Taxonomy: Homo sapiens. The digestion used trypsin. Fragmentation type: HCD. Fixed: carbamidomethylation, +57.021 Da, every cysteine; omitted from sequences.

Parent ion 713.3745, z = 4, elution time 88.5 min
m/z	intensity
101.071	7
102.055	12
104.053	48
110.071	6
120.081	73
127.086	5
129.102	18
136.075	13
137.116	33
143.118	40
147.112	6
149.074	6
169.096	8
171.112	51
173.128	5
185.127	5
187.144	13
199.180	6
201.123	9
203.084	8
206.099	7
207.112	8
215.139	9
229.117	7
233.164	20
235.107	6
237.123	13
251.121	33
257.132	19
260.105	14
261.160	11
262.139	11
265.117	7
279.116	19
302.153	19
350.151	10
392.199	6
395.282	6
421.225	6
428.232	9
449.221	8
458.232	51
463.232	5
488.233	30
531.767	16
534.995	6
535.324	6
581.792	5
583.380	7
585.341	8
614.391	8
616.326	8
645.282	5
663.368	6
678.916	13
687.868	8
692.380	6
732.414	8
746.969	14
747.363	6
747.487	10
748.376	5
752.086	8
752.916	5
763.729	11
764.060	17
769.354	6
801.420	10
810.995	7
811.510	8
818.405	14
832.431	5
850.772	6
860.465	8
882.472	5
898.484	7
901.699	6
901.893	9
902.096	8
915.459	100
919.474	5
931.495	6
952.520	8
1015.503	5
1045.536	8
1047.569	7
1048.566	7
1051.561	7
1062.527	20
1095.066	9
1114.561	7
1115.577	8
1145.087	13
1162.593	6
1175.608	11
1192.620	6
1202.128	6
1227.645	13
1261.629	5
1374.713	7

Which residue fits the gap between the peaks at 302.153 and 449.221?
Between the peaks lies a gap of 147.068, matching phenylalanine (F), for which the residue mass is 147.068.

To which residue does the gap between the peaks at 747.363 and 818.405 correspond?
A gap of 71.042 fits alanine (A), residue mass 71.037.

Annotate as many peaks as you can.
y_1 +K at 147.11; y_2 +D at 262.14; y_4 +PE at 488.23; y_5 +K at 616.33; y_6 +M at 747.36; y_7 +A at 818.41; y_8 +P at 915.46; y_8++ at 458.23; y_9 +F at 1062.53; y_9++ at 531.77; y_10 +L at 1175.61; y_20++ at 1145.09; y_20+++ at 763.73; y_21+++ +L at 801.42; b_2 +VA at 171.11; b_3 +M at 302.15; b_4 +F at 449.22; y_1-H2O at 129.10; y_21-H2O++ at 1192.62; a_2 at 143.12; a_4 at 421.23; PA internal at 169.10; LT-CO internal at 187.14; EV-CO internal at 201.12; AM internal at 203.08; LT internal at 215.14; EV internal at 229.12; FL-CO internal at 233.16; MF-CO internal at 251.12; FL internal at 261.16; MF internal at 279.12; AMF internal at 350.15; MFL internal at 392.20; PAMK internal at 428.23; AMFL internal at 463.23; imm. E at 102.06; imm. M at 104.05; imm. F at 120.08; y_20+++ 13C at 764.06

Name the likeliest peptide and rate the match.
VAMFLTDSNNIKEVLLFPAMKPEDK
Match probability: 0.99
Other possibilities: none found

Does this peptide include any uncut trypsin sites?
The missed-cleavage count is 1, with no cut after K12.

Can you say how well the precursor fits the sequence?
-0.6 ppm, based on a calculated m/z of 713.3750.

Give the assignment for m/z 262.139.
The m/z 262.139 peak is y_2, meaning the last 2 residues (DK), charge 1+.

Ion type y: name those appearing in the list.
y1, y2, y4, y5, y6, y7, y8, y9, y10, y20 and y21.